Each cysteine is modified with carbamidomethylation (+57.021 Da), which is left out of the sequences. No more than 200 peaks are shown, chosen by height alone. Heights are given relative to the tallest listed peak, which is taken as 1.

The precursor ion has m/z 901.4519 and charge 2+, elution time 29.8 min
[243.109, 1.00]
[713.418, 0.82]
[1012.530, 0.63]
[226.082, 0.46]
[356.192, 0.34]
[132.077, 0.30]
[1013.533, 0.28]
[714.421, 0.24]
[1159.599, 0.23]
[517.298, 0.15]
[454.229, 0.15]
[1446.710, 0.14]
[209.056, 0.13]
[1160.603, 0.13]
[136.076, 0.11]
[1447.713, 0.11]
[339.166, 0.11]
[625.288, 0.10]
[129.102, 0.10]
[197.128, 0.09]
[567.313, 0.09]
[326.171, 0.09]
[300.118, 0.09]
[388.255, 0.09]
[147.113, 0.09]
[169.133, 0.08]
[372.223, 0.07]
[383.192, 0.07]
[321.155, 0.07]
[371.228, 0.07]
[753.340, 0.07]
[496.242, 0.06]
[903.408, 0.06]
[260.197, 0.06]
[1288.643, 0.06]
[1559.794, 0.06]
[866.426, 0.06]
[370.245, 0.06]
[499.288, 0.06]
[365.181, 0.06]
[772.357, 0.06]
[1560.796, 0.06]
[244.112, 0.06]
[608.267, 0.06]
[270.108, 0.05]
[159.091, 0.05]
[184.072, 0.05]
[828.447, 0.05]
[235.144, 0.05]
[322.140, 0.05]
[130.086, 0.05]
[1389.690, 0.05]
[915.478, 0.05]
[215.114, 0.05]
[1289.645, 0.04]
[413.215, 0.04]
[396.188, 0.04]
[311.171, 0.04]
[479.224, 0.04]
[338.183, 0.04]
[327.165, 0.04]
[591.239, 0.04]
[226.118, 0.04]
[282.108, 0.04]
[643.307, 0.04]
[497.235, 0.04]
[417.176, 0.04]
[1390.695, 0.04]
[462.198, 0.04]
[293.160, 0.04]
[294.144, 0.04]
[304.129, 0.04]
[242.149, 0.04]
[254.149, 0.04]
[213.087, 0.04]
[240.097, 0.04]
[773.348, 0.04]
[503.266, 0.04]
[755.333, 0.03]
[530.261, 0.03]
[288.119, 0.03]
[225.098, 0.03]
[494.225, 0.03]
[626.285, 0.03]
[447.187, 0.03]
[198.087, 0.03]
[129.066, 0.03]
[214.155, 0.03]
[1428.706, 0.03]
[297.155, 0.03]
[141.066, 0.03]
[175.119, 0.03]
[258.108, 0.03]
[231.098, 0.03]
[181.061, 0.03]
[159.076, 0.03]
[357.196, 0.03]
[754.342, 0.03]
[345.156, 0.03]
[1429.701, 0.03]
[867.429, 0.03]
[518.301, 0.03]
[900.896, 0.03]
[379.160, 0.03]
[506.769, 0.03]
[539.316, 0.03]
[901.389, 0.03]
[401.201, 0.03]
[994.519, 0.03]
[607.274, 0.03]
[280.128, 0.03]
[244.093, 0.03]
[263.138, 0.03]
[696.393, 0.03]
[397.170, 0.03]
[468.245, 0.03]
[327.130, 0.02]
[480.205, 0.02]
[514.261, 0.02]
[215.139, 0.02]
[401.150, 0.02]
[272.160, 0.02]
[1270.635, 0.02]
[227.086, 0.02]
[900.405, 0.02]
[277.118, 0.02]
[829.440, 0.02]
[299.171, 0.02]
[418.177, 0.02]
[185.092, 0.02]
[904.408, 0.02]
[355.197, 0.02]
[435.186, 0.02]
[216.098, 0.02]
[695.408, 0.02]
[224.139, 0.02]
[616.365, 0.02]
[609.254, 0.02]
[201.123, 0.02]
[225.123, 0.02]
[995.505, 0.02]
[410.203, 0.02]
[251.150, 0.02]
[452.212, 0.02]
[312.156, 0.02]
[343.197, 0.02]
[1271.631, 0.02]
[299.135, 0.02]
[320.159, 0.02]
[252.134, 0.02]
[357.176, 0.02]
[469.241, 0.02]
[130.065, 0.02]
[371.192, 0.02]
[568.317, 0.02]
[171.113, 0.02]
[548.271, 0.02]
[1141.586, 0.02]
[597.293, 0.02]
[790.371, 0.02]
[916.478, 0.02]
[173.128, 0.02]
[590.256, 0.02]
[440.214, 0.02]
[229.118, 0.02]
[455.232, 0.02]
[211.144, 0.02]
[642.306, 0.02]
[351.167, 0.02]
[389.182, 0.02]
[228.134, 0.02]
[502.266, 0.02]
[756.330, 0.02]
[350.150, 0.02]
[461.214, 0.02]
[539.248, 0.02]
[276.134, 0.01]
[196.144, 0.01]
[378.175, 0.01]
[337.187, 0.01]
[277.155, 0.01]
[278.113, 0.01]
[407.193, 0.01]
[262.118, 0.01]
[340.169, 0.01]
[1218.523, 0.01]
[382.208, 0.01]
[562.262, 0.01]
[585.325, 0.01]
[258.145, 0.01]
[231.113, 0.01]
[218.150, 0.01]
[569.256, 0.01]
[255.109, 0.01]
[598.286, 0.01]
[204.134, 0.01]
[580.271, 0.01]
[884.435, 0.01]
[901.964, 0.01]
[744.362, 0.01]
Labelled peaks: none
Proposed sequence: no confident match
Observed mass: 1800.889 Da

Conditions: Digestion: trypsin. MS instrument: Q Exactive | fragmentation: HCD.